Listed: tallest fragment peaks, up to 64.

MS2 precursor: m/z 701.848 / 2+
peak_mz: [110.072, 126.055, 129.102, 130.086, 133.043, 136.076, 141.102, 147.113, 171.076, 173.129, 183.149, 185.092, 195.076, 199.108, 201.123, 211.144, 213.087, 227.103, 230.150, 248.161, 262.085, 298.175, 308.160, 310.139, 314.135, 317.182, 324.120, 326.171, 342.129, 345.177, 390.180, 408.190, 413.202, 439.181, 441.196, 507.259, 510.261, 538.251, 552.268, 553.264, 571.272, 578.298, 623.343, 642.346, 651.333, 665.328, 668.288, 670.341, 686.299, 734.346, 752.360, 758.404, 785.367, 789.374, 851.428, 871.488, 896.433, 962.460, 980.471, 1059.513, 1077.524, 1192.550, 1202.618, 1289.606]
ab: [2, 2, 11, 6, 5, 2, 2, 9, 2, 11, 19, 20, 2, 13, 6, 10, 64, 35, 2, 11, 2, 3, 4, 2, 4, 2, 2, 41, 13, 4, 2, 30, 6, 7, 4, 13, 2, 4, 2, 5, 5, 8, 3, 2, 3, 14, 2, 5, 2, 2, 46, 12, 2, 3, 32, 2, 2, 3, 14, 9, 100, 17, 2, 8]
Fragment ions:
y(1) +K 147.113
y(2) +T 248.161
y(3) +C(+57.02) 408.190
y(4) +V 507.259
y(5) +A 578.298
y(6) +S 665.328
y(7) +S 752.360
y(8) +V 851.428
y(9) +E 980.471
y(10) +P 1077.524
y(11) +D 1192.550
y(12) +P 1289.606
b(2) +LP 211.144
b(3) +D 326.171
b(5) +PE 552.268
b(6) +V 651.333
b(9) +SSA 896.433
y(1)-H2O 129.102
y(1)-NH3 130.086
y(2)-H2O 230.150
y(3)-H2O 390.180
y(7)-H2O 734.346
y(9)-H2O 962.460
y(10)-H2O 1059.513
b(3)-H2O 308.160
a(2) 183.149
a(3) 298.175
a(6) 623.343
internal PD-CO 185.092
internal PE-CO 199.108
internal PD 213.087
internal PE 227.103
internal C(+57.02)T 262.085
internal PDP 310.139
internal DPE-H2O 324.120
internal DPE 342.129
internal VSSA 345.177
internal PEVS 413.202
internal PDPE 439.181
internal DPEV 441.196
internal PDPEV 538.251
internal PEVSSA 571.272
imm(C(cam)) 133.043
Peptide: LPDPEVSSAVC(+57.02)TK, 0.99
Formula: C59H99N15O22S | Calculated monoisotopic mass: 1401.6810 Da | Intensity explained: 89% | Measured neutral mass: 1401.681 Da

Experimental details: Species listed for the study: Spodoptera frugiperda and Trichoplusia ni. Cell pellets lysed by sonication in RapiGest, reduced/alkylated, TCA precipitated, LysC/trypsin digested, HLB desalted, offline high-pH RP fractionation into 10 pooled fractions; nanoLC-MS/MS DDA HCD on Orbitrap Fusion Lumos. Experimental condition: strain: Sf21; material: cells; extract: tryptic peptides, high pH reversed-phase prefractionated; method: MaxQuant Andromeda peak list, HCD FTMS. The enzyme used for digestion was trypsin. Fragment m/z values are singly charged equivalents where a charge could be assigned, and as recorded otherwise.